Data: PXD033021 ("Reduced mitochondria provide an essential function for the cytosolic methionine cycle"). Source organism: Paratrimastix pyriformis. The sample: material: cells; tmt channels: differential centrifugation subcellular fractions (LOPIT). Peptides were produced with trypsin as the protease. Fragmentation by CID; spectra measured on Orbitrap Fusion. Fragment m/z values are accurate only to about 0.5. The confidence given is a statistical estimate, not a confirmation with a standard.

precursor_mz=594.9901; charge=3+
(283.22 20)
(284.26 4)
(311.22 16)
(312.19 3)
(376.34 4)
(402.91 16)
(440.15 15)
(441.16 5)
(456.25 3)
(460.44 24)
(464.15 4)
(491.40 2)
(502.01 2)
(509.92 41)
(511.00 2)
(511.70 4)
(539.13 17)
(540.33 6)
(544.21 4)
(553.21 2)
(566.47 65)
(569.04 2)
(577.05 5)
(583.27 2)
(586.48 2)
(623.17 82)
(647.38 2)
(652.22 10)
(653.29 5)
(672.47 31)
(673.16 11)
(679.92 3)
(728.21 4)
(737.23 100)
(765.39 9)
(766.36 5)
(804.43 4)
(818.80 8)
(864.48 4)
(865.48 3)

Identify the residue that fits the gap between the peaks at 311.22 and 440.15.
gap=128.93; residue=glutamate (E); residue mass=129.04

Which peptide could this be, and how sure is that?
FYEVILVDPNHPAIR
P(correct): 99%

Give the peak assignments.
283.22 a2, 311.22 b2, 402.91 y7++, 440.15 b3, 441.16 b3 isotope, 456.25 y4, 460.44 y8++, 509.92 y9++, 539.13 b4, 540.33 b4 isotope, 566.47 y10++, 623.17 y11++, 652.22 b5, 672.47 y12++, 737.23 y13++, 765.39 b6, 766.36 b6 isotope, 804.43 y7, 864.48 b7

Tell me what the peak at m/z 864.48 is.
The peak at m/z 864.48 is the ion b7, which here means the first 7 residues (FYEVILV), charge 1+.

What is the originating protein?
Ribosomal protein L15 (PAPYR_7334, A0ABQ8UDB3), residues 127 to 141.

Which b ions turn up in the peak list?
b2, b3, b4, b5, b6 and b7.

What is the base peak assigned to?
m/z: 737.23 | Ion: y13++ | Description: the last 13 residues (EVILVDPNHPAIR), charge 2+